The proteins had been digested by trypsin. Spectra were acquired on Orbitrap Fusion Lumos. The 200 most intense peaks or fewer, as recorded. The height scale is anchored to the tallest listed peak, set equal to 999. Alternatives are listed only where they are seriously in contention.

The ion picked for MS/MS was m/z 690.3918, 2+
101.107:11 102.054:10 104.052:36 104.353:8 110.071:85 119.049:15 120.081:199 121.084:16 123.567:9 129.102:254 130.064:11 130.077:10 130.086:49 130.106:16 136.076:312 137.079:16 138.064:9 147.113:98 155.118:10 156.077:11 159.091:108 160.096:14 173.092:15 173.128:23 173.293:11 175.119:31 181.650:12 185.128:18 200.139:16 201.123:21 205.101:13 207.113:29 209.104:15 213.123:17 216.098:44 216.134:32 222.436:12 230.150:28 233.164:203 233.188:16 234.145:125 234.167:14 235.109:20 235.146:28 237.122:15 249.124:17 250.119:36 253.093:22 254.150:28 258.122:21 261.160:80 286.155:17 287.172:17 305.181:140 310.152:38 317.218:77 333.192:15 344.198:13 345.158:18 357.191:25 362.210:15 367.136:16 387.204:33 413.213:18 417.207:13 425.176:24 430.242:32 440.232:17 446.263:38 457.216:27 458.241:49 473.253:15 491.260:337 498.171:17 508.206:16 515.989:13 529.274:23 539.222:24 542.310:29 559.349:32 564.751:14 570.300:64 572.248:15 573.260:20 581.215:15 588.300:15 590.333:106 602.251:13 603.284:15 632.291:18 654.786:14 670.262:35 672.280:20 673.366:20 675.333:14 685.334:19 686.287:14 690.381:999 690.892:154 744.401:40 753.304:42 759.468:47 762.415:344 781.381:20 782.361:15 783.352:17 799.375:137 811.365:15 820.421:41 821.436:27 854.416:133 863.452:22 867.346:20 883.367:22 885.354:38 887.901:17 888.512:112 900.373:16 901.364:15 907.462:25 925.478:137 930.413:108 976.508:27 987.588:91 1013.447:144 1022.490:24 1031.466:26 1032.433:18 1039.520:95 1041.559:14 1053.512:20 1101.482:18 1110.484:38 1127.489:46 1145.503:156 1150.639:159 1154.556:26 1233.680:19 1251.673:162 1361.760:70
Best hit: KTYVESILEGIK (prob. 99%)
Molecular formula: C63H106N14O20
Explained intensity: 21%
Cleavages seen: 9 of 11
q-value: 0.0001
Order taken from the database: S6-I7, G10-I11
What each peak is: a1 = 101.107, Imm-E = 102.054, y1-H2O = 129.102, y1-NH3 = 130.086, Imm-Y = 136.076, Imm-Y M+1 = 137.079, y1 = 147.113, b2-NH3 = 213.123, b2 = 230.150, y3 = 317.218, y4 = 446.263, y5-NH3 = 542.310, y5 = 559.349, y7 = 759.468, b7 = 821.436, y8 = 888.512, y9 = 987.588, y10 = 1150.639, b11 = 1233.680, y11 = 1251.673